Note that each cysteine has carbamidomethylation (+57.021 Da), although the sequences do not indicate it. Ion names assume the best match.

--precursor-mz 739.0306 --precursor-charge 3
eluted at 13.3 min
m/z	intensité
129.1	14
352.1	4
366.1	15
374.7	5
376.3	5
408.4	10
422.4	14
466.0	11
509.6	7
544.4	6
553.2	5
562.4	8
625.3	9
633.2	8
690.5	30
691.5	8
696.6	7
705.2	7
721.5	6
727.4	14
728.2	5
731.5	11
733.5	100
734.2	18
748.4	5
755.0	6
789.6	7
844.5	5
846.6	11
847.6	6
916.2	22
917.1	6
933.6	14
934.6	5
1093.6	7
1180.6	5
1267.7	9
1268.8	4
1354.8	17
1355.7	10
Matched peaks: parent-H2O+++ 733.5; y7 690.5; y18++ 916.2; y14 1354.8; y10 933.6; b8-H2O++ or b12-H2O+++ 422.4; b7-NH3 731.5; y9 846.6; b9-H2O++ 466.0; y14 isotope 1355.7; y13-H2O++ 625.3; y13 1267.7; b12-H2O++ or b12-NH3++ 633.2; y7 isotope 691.5; y5 562.4; y21+++ 696.6; y11 1093.6; y8 789.6; y5-H2O 544.4; y9 isotope 847.6; b7++ 374.7; y3 376.3; y10 isotope 934.6; y12 1180.6; b7 748.4; b8-NH3 844.5; y13 isotope 1268.8
Proposed peptides:
1. QGAKPEHISSSCSGVGAGETKK - 99%
Calculated monoisotopic mass: 2214.0699 Da; Error: +0.0 ppm; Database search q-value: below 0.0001; Protein's organism: Toxoplasma gondii

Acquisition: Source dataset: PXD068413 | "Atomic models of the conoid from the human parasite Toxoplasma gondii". The biological material was derived from Toxoplasma gondii. The proteins had been digested by trypsin. The instrument used was Orbitrap Eclipse. Fragment m/z values are accurate only to about 0.5.